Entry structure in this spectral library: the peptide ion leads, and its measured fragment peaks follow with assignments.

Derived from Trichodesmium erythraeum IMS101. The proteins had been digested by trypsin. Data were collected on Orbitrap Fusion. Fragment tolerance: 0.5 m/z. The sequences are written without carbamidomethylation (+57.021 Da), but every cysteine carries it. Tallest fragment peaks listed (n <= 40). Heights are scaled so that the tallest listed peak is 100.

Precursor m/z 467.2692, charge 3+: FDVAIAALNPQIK
mass_to_charge=485.26 relInt=100.0 label=y4
mass_to_charge=226.07 relInt=58.6
mass_to_charge=599.28 relInt=46.0 label=y5
mass_to_charge=362.07 relInt=33.9 label=b3
mass_to_charge=339.18 relInt=29.4
mass_to_charge=263.05 relInt=26.5 label=b2
mass_to_charge=405.11 relInt=24.5
mass_to_charge=236.10 relInt=20.5
mass_to_charge=157.18 relInt=19.8
mass_to_charge=470.25 relInt=19.2
mass_to_charge=433.16 relInt=19.2 label=b4
mass_to_charge=504.30 relInt=18.2
mass_to_charge=648.36 relInt=18.0
mass_to_charge=582.35 relInt=16.5
mass_to_charge=444.15 relInt=16.2
mass_to_charge=712.46 relInt=15.9 label=y6
mass_to_charge=518.34 relInt=15.5
mass_to_charge=340.14 relInt=15.5
mass_to_charge=185.09 relInt=14.4
mass_to_charge=323.08 relInt=14.3
mass_to_charge=617.31 relInt=14.1 label=b6
mass_to_charge=453.22 relInt=13.9
mass_to_charge=286.14 relInt=13.8
mass_to_charge=217.07 relInt=13.5
mass_to_charge=243.16 relInt=13.0 label=y2-NH3 or y4 2+
mass_to_charge=171.10 relInt=12.9
mass_to_charge=371.07 relInt=12.7
mass_to_charge=130.18 relInt=12.6
mass_to_charge=486.19 relInt=12.4 label=y4 isotope
mass_to_charge=129.11 relInt=12.3 label=y1-H2O
mass_to_charge=783.47 relInt=12.3 label=y7
mass_to_charge=143.06 relInt=11.6
mass_to_charge=327.17 relInt=11.5
mass_to_charge=415.23 relInt=11.4
mass_to_charge=284.14 relInt=11.1
mass_to_charge=426.97 relInt=10.9
mass_to_charge=436.30 relInt=10.7
mass_to_charge=147.19 relInt=10.6 label=y1
mass_to_charge=600.29 relInt=10.6 label=y5 isotope
mass_to_charge=434.26 relInt=10.5
Confidence: near certain, 98%

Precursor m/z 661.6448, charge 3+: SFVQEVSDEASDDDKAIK
mass_to_charge=207.10 relInt=100.0 label=a2
mass_to_charge=235.09 relInt=48.3 label=b2
mass_to_charge=1293.52 relInt=26.6 label=y12
mass_to_charge=357.12 relInt=24.9
mass_to_charge=891.40 relInt=22.8 label=y8
mass_to_charge=228.14 relInt=21.9
mass_to_charge=637.27 relInt=19.8
mass_to_charge=490.24 relInt=18.4
mass_to_charge=962.42 relInt=17.0 label=y9
mass_to_charge=340.12 relInt=15.8
mass_to_charge=647.77 relInt=14.4 label=b12 2+ or y12 2+
mass_to_charge=807.29 relInt=14.2
mass_to_charge=817.32 relInt=13.9
mass_to_charge=816.30 relInt=13.8 label=y15-H2O 2+
mass_to_charge=1294.50 relInt=13.7
mass_to_charge=201.05 relInt=13.4
mass_to_charge=183.15 relInt=13.4
mass_to_charge=332.05 relInt=13.0
mass_to_charge=638.22 relInt=12.9
mass_to_charge=278.09 relInt=12.7
mass_to_charge=459.34 relInt=12.7 label=y4
mass_to_charge=892.46 relInt=12.7
mass_to_charge=1091.42 relInt=12.6 label=y10
mass_to_charge=258.07 relInt=12.6
mass_to_charge=711.31 relInt=12.3
mass_to_charge=200.09 relInt=12.1
mass_to_charge=963.39 relInt=12.0 label=y9 isotope
mass_to_charge=804.41 relInt=11.7 label=y7
mass_to_charge=1206.53 relInt=11.5 label=y11
mass_to_charge=816.83 relInt=11.3
mass_to_charge=1034.36 relInt=11.2
mass_to_charge=203.09 relInt=10.6
mass_to_charge=426.17 relInt=10.4
mass_to_charge=537.10 relInt=9.9
mass_to_charge=331.23 relInt=9.2 label=y3
mass_to_charge=574.28 relInt=9.1 label=y5
mass_to_charge=745.34 relInt=9.0
mass_to_charge=687.22 relInt=8.9
mass_to_charge=1092.45 relInt=8.9
mass_to_charge=208.16 relInt=8.8
Confidence: near certain, 99%

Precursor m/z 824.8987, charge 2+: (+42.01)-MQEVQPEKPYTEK
mass_to_charge=302.10 relInt=100.0 label=b2
mass_to_charge=431.08 relInt=87.0 label=b3
mass_to_charge=637.29 relInt=84.3 label=y5
mass_to_charge=991.45 relInt=78.1 label=y8
mass_to_charge=258.15 relInt=74.7 label=y2-H2O
mass_to_charge=992.46 relInt=66.8
mass_to_charge=714.17 relInt=63.3
mass_to_charge=1102.45 relInt=56.9
mass_to_charge=798.15 relInt=56.4
mass_to_charge=261.15 relInt=55.3
mass_to_charge=765.39 relInt=52.8 label=y6
mass_to_charge=638.27 relInt=51.4
mass_to_charge=660.48 relInt=50.7
mass_to_charge=993.27 relInt=37.2
mass_to_charge=834.01 relInt=34.5
mass_to_charge=703.00 relInt=32.0
mass_to_charge=749.64 relInt=29.1
mass_to_charge=698.86 relInt=28.8
mass_to_charge=727.62 relInt=27.1
mass_to_charge=1103.46 relInt=26.8
mass_to_charge=625.91 relInt=25.3
mass_to_charge=619.27 relInt=24.4 label=y5-H2O
mass_to_charge=174.05 relInt=24.0 label=b1
mass_to_charge=377.14 relInt=23.4 label=y3
mass_to_charge=699.30 relInt=23.2
mass_to_charge=851.40 relInt=22.3
mass_to_charge=357.17 relInt=21.4
mass_to_charge=432.07 relInt=21.4 label=b3 isotope
mass_to_charge=374.22 relInt=19.8 label=y6-H2O 2+
mass_to_charge=563.23 relInt=19.7
mass_to_charge=845.36 relInt=19.5
mass_to_charge=355.14 relInt=19.3
mass_to_charge=540.13 relInt=19.1 label=y4
mass_to_charge=259.04 relInt=19.0
mass_to_charge=474.26 relInt=18.9
mass_to_charge=450.18 relInt=18.6
mass_to_charge=628.29 relInt=18.2
mass_to_charge=763.38 relInt=17.9
mass_to_charge=551.85 relInt=17.0
mass_to_charge=761.04 relInt=17.0
Confidence: near certain, 99%